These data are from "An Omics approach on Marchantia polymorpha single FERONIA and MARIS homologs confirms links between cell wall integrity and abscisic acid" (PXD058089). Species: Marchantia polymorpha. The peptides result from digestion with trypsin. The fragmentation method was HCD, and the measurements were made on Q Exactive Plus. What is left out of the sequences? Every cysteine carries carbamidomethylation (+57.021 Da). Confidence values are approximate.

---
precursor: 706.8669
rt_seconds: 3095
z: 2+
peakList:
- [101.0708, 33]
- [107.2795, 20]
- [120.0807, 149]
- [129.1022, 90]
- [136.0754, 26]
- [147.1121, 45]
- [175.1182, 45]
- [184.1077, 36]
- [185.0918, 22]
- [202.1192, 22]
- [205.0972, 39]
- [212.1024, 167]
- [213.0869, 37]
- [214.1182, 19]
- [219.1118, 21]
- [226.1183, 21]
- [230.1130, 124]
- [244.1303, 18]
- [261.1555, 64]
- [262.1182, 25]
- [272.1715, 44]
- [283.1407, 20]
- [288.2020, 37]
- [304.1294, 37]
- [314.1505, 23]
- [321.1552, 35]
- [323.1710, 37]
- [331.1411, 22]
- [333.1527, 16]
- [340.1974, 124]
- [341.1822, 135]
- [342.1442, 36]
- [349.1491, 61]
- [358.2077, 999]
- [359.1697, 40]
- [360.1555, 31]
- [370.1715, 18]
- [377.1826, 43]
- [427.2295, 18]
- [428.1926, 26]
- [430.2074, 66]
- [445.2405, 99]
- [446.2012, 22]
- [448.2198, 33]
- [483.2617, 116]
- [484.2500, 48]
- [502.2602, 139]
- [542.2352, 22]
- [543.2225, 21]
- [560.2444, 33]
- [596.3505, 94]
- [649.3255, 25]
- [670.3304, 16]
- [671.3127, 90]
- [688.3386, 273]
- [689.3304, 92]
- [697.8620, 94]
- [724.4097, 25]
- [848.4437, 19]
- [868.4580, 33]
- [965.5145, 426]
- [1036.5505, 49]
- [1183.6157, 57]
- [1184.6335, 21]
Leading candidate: QTFAPGSQPLNPR (prob. 99%)
Modified residues: none | Elemental formula: C62H97N19O19 | Theoretical neutral mass: 1411.7208 Da | Intensity explained: 42% | From protein: tRNA pseudouridine(55) synthase (AXG93_2396s1510, A0A176VD04) | Protein's organism: Marchantia polymorpha | Measured neutral mass: 1411.719 Da
Ions assigned:
mz,ion
175.12,y1
272.17,y2
596.35,y5
724.41,y6
868.46,y8
965.51,y9
483.26,y9^2
1036.55,y10
1183.62,y11
230.11,b2
377.18,b3
448.22,b4
689.33,b7
212.10,b2-H2O
213.09,b2-NH3
359.17,b3-H2O
360.16,b3-NH3
430.21,b4-H2O
671.31,b7-H2O
101.07,a1
202.12,a2
697.86,parent-H2O^2
219.11,internal-FA
226.12,internal-QP
370.17,internal-PGSQ
120.08,immonium F